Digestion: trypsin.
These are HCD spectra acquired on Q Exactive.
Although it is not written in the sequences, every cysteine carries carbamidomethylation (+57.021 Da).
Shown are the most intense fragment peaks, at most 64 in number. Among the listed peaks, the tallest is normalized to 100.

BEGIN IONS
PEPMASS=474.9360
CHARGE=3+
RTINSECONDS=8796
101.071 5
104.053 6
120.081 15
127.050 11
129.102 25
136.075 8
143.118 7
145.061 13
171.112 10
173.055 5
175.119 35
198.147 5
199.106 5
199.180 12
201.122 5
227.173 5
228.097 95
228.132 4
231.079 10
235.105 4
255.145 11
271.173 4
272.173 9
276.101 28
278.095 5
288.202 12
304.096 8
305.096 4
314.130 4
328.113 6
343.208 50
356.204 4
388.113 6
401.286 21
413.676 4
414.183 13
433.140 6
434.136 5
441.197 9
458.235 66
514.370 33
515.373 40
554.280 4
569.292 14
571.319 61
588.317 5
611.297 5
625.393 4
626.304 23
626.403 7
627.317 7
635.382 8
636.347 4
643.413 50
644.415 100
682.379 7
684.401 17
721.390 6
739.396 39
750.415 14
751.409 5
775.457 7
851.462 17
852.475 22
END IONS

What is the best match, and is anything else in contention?
GIKPDDILLDAPR [very strong, 99%]

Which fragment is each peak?
a2: 143.118
b2: 171.112
y1: 175.119
y2-17: 255.145
y2: 272.173
internal PDD: 328.113
y3: 343.208
internal PDDI: 441.197
y4: 458.235
internal PDDIL: 554.280
y5: 571.319
y6: 684.401
b7-18: 721.390
b7: 739.396
b8: 852.475

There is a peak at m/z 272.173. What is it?
m/z 272.173 corresponds to y2, i.e. the last 2 residues (PR), charge 1+.

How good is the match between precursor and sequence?
Theoretical m/z = 474.9366, thus error = -1.2 ppm.

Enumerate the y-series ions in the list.
y1, y2, y3, y4, y5 and y6.

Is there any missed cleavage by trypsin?
None.